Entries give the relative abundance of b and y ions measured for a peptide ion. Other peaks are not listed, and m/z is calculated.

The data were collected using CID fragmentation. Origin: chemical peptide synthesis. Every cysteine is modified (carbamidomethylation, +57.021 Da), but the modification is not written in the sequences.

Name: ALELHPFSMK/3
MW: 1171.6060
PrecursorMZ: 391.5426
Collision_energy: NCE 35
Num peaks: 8
185.1284 110 b2+
305.1569 30 y5++
314.1711 40 b3+
373.6863 70 y6++
430.2284 70 y7++
494.7497 999 y8++
551.2917 110 y9++
609.3065 30 y5+

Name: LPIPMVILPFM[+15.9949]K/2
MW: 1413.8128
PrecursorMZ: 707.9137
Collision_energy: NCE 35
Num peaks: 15
211.1441 40 b2+
324.2282 120 b3+
441.2166 40 y3+
538.2694 240 y4+
546.3032 410 y9++
552.3214 20 b5+
602.8453 190 y10++
651.3535 220 y5+
764.4375 190 y6+
863.5059 60 y7+
877.5580 140 b8+
994.5464 40 y8+
1091.5991 999 y9+
1204.6832 70 y10+
1268.7145 20 b11+

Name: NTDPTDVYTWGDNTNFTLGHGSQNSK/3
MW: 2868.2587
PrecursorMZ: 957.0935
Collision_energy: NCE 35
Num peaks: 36
331.1248 20 b3+
428.1776 10 b4+
563.2784 20 y5+
588.2938 20 y11++
620.2998 10 y6+
644.2522 10 b6+
645.3153 10 y12++
695.8391 30 y13++
743.3206 120 b7+
752.8606 50 y14++
757.3588 10 y7+
810.3741 50 y15++
814.3802 40 y8+
838.8848 300 y16++
906.3840 50 b8+
927.4643 40 y9+
931.9244 170 y17++
982.4483 260 y18++
1007.4316 30 b9+
1063.9800 659 y19++
1113.5142 210 y20++
1125.4904 20 b20++
1154.0011 10 b21++
1171.0276 120 y21++
1175.5803 40 y11+
1193.5110 50 b10+
1197.5171 10 b22++
1221.5515 100 y22++
1250.5323 30 b11+
1261.5464 100 b23++
1270.0779 999 y23++
1318.5679 30 b24++
1327.5913 490 y24++
1362.0839 30 b25++
1365.5593 10 b12+
1390.6710 10 y13+

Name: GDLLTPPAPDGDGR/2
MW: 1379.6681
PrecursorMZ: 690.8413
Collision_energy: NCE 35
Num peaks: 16
232.1404 20 y2+
286.1397 30 b3+
399.2238 40 b4+
404.1888 10 y4+
441.2092 290 y9++
491.7331 50 y10++
500.2715 490 b5+
548.2751 20 y11++
597.3243 10 b6+
616.2686 50 y6+
662.3306 10 y13++
765.4141 40 b8+
784.3584 20 y8+
881.4112 999 y9+
982.4589 110 y10+
1149.5422 20 b12+

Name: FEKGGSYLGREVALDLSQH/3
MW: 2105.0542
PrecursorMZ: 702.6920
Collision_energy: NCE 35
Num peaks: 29
277.1183 41 b2+
284.1353 10 y2+
371.1674 41 y3+
405.2133 21 b3+
462.2347 31 b4+
484.2514 185 y4+
519.2562 10 b5+
548.2827 21 b10++
599.2784 134 y5+
606.2882 41 b6+
612.8202 93 y11++
662.3383 113 b12++
669.3622 41 y12++
712.3624 41 y6+
750.8939 51 y13++
754.3988 124 b14++
769.3515 21 b7+
783.3995 82 y7+
794.4099 51 y14++
811.9123 535 b15++
822.9207 165 y15++
851.4314 999 y16++
868.4543 134 b16++
882.4356 41 b8+
911.9703 72 b17++
915.4789 484 y17++
975.9996 412 b18++
980.0002 10 y18++
1011.5106 10 y9+

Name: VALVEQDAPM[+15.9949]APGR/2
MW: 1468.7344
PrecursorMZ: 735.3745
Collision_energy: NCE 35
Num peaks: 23
284.1969 60 b3+
329.1932 400 y3+
383.2653 70 b4+
400.2303 140 y4+
512.3079 80 b5+
544.2455 20 y10++
547.2657 20 y5+
593.7797 50 y11++
640.3665 100 b6+
644.3185 999 y6+
650.3217 120 y12++
685.8403 10 y13++
715.3556 300 y7+
755.3934 150 b7+
826.4305 490 b8+
830.3825 260 y8+
923.4833 10 b9+
958.4411 220 y9+
1070.5187 120 b10+
1087.4836 310 y10+
1141.5558 400 b11+
1186.5521 50 y11+
1295.6300 20 b13+

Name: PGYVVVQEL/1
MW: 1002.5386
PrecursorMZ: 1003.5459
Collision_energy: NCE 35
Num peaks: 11
318.1448 150 b3+
389.2031 250 y3+
417.2133 410 b4+
488.2715 170 y4+
516.2817 789 b5+
587.3399 210 y5+
615.3501 759 b6+
686.4083 20 y6+
743.4086 490 b7+
849.4716 20 y7+
872.4512 999 b8+

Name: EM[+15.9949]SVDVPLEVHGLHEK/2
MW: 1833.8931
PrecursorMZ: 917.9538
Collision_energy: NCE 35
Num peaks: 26
413.2143 20 y3+
578.2126 30 b5+
579.8170 30 y10++
583.3198 70 y5+
629.3511 90 y11++
677.2811 40 b6+
686.8646 20 y12++
720.3787 100 y6+
736.3988 10 y13++
780.3798 60 b14++
819.4471 90 y7+
844.9011 60 b15++
853.4326 70 y15++
887.4179 20 b8+
948.4897 50 y8+
1016.4605 20 b9+
1061.5739 20 y9+
1115.5289 20 b10+
1158.6266 999 y10+
1252.5878 40 b11+
1257.6949 180 y11+
1372.7219 110 y12+
1422.6934 30 b13+
1471.7904 10 y13+
1558.8224 20 y14+
1559.7522 20 b14+

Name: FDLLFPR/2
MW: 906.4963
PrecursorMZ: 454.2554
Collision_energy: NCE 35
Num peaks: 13
175.1190 30 y1+
263.1026 330 b2+
272.1717 210 y2+
323.2078 110 y5++
376.1867 490 b3+
380.7213 40 y6++
419.2401 999 y3+
489.2708 380 b4+
532.3242 490 y4+
636.3392 140 b5+
645.4083 569 y5+
733.3920 20 b6+
760.4352 80 y6+